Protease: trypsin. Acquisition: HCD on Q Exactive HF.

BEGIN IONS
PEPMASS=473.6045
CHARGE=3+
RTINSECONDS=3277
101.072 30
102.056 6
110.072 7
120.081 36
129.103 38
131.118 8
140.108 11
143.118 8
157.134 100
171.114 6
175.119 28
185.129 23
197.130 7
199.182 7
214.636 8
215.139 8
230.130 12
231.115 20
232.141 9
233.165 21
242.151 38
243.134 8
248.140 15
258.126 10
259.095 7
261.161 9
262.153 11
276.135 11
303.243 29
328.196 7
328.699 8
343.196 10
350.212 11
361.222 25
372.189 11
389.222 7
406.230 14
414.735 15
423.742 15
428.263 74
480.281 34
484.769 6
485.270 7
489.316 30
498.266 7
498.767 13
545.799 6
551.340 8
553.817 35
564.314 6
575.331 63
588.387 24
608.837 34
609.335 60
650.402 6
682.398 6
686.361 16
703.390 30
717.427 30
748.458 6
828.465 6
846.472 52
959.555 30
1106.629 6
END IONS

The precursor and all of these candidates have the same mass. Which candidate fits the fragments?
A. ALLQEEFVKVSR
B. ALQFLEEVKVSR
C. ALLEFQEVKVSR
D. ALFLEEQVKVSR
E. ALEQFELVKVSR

Which one? B, ALQFLEEVKVSR.

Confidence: 0.99
Identified fragments: [(101.072, "imm Q"), (102.056, "imm E"), (120.081, "imm F"), (157.134, "a2"), (175.119, "y1"), (185.129, "b2"), (215.139, "internal-LE-CO"), (233.165, "internal-FL-CO"), (242.151, "internal-LQ"), (243.134, "internal-LE"), (248.140, "internal-QF-CO"), (259.095, "internal-EE"), (261.161, "internal-FL"), (262.153, "y2"), (276.135, "internal-QF"), (350.212, "y6-H2O++"), (361.222, "y3"), (389.222, "internal-LQF"), (414.735, "y7-H2O++"), (423.742, "y7++"), (480.281, "y8++"), (489.316, "y4"), (553.817, "y9++"), (588.387, "y5"), (608.837, "y10-H2O++"), (609.335, "y10-NH3++"), (717.427, "y6"), (828.465, "y7-H2O"), (846.472, "y7"), (959.555, "y8"), (1106.629, "y9")]